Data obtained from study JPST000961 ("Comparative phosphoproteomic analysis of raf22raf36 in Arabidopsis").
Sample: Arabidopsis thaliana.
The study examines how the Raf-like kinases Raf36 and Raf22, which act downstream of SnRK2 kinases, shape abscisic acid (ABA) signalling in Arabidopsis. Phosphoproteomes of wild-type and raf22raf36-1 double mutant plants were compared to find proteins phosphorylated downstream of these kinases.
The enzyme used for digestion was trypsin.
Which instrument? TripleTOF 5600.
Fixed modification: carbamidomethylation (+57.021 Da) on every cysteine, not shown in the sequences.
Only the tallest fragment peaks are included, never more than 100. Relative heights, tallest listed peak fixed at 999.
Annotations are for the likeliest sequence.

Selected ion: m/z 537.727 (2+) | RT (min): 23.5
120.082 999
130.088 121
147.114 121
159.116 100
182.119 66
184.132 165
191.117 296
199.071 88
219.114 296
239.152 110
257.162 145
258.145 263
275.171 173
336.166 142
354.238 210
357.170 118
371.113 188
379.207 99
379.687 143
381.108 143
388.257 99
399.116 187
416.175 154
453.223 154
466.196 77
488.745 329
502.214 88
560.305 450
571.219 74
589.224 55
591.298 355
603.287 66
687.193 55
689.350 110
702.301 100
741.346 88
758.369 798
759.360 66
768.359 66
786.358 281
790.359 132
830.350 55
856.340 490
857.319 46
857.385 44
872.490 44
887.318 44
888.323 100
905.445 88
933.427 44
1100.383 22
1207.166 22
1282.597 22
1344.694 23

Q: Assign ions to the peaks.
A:
120.082  imm. F
130.088  y1-NH3
147.114  y1
191.117  a2
219.114  b2
257.162  y2-H2O
258.145  y2-NH3
275.171  y2
379.687  y7-H3PO4 2+
388.257  y3
453.223  y8-H3PO4 2+
488.745  parent-H3PO4 2+
502.214  y8 2+
560.305  y5
589.224  b6-H3PO4
689.350  y6
758.369  y7-H3PO4
856.340  y7
905.445  y8-H3PO4

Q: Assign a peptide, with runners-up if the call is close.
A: AFS[+79.9663]EGDIQK
Assignment confidence: 0.99
Competing matches: none

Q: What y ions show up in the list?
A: y1, y2, y3, y5, y6, y7 and y8.

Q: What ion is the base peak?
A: The annotation at m/z 120.082 is imm. F, which stands for the immonium ion of phenylalanine.